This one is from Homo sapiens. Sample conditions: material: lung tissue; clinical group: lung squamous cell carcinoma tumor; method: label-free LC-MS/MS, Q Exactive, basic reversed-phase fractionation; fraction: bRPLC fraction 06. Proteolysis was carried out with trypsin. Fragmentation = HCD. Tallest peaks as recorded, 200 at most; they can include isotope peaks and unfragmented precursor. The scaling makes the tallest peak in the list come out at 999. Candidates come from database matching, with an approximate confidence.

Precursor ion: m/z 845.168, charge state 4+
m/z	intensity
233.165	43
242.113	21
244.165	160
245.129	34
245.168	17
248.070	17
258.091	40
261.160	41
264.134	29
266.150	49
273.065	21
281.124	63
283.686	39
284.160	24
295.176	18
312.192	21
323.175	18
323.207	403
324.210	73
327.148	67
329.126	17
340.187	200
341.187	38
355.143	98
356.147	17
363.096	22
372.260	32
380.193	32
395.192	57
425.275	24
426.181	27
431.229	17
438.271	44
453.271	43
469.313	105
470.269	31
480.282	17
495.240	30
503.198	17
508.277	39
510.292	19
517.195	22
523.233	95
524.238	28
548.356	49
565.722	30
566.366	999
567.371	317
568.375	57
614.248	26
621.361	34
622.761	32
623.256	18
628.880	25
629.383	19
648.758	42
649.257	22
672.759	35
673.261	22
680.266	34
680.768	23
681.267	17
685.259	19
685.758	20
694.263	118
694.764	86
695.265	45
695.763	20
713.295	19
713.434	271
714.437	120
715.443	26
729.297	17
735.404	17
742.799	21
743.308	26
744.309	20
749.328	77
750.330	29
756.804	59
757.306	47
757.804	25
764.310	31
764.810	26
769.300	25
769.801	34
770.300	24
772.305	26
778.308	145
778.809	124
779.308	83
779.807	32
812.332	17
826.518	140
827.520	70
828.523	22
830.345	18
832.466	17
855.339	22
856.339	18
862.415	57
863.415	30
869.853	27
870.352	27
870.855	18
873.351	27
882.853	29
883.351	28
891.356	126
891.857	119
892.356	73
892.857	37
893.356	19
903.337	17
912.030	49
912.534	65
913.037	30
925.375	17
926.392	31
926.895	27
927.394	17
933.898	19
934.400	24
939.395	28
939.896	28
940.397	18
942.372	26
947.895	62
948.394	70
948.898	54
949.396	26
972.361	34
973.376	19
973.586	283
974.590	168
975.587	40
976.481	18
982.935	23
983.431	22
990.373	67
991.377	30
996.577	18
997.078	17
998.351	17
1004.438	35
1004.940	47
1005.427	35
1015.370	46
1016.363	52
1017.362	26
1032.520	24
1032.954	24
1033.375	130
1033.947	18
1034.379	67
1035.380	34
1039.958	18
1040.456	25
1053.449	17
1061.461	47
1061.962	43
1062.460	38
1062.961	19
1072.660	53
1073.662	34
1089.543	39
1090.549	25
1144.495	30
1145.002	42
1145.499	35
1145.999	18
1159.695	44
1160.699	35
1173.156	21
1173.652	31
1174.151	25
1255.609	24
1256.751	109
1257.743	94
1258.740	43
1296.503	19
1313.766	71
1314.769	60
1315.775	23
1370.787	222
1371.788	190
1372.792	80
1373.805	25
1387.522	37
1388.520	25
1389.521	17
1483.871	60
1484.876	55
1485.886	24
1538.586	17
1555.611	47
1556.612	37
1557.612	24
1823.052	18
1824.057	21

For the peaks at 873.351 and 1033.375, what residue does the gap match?
The gap is 160.024, which matches cysteine (C) with carbamidomethylation, residue mass 160.031.

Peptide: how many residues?
30 residues in total.

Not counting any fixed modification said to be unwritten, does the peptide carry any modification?
Yes, the following: carbamylation on the N-terminus, carbamidomethylation on C2, carbamidomethylation on C8 and carbamidomethylation on C11.

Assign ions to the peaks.
y2 at 244.17; y3 at 372.26; y4 at 469.31; y5 at 566.37; y5²⁺ at 283.69; y6 at 713.43; y7 at 826.52; y8 at 973.59; y9 at 1072.66; y10 at 1159.70; y11 at 1256.75; y11²⁺ at 628.88; y12 at 1313.77; y13 at 1370.79; y14 at 1483.87; y17 at 1823.05; y17²⁺ at 912.03; b6 at 772.31; b7 at 873.35; b8 at 1033.38; b8²⁺ at 517.20; b9²⁺ at 565.72; b10²⁺ at 614.25; b11 at 1387.52; b11²⁺ at 694.26; b12²⁺ at 742.80; b13 at 1555.61; b13²⁺ at 778.31; b15²⁺ at 891.36; b16²⁺ at 947.90; b17²⁺ at 1004.44; b18²⁺ at 1032.95; b19²⁺ at 1061.46; b2-H2O at 273.07; b7-H2O at 855.34; b8-H2O at 1015.37; b8-NH3 at 1016.36; b11-H2O²⁺ at 685.26; b11-NH3²⁺ at 685.76; b13-NH3 at 1538.59; b13-H2O²⁺ at 769.30; b13-NH3²⁺ at 769.80; b15-NH3²⁺ at 882.85; b16-NH3²⁺ at 939.40; b21-H2O²⁺ at 1144.50; a6 at 744.31; int FL-CO at 233.17; int GPS at 242.11; int FP at 245.13; int C[Carbamidomethyl]P at 258.09; int FL at 261.16; int PAP at 266.15; int PSV at 284.16; int PPK at 323.21; int C[Carbamidomethyl]PA at 329.13; int PEL at 340.19; int C[Carbamidomethyl]PP at 355.14; int PAPE at 395.19; int PC[Carbamidomethyl]PA at 426.18; int PSVF at 431.23; int PELL at 453.27; int PAPEL at 508.28; int PELLG at 510.29; int PPC[Carbamidomethyl]PA at 523.23; int PAPELL at 621.36; y2+i at 245.17; int PPK+i at 324.21; int PEL+i at 341.19; int C[Carbamidomethyl]PP+i at 356.15; int PPC[Carbamidomethyl]PA+i at 524.24; y5+i at 567.37; y5+2i at 568.38; y11²⁺+i at 629.38; b11²⁺+i at 694.76; b11²⁺+2i at 695.27; b11²⁺+3i at 695.76; y6+i at 714.44; y6+2i at 715.44; b13-NH3²⁺+i at 770.30; b13²⁺+i at 778.81; b13²⁺+2i at 779.31; b13²⁺+3i at 779.81; y7+i at 827.52; y7+2i at 828.52; b7-H2O+i at 856.34; b15-NH3²⁺+i at 883.35; b15²⁺+i at 891.86; b15²⁺+2i at 892.36; b15²⁺+3i at 892.86; y17²⁺+i at 912.53; y17²⁺+2i at 913.04; b16-NH3²⁺+i at 939.90; b16-NH3²⁺+2i at 940.40; b16²⁺+i at 948.39; b16²⁺+2i at 948.90; b16²⁺+3i at 949.40; y8+i at 974.59; y8+2i at 975.59; b17²⁺+i at 1004.94; b8-NH3+i at 1017.36; b8+i at 1034.38; b8+2i at 1035.38; b19²⁺+i at 1061.96; b19²⁺+2i at 1062.46; b19²⁺+3i at 1062.96; y9+i at 1073.66; b21-H2O²⁺+i at 1145.00; b21-H2O²⁺+2i at 1145.50; b21-H2O²⁺+3i at 1146.00; y10+i at 1160.70; y12+i at 1314.77; y12+2i at 1315.78; y13+i at 1371.79; y13+2i at 1372.79; y13+3i at 1373.81; b11+i at 1388.52; b11+2i at 1389.52; y14+i at 1484.88; y14+2i at 1485.89; b13+i at 1556.61; b13+2i at 1557.61; y17+i at 1824.06

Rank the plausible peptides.
  [Carbamyl]-SC[Carbamidomethyl]DKTHTC[Carbamidomethyl]PPC[Carbamidomethyl]PAPELLGGPSVFLFPPKPK | 0.99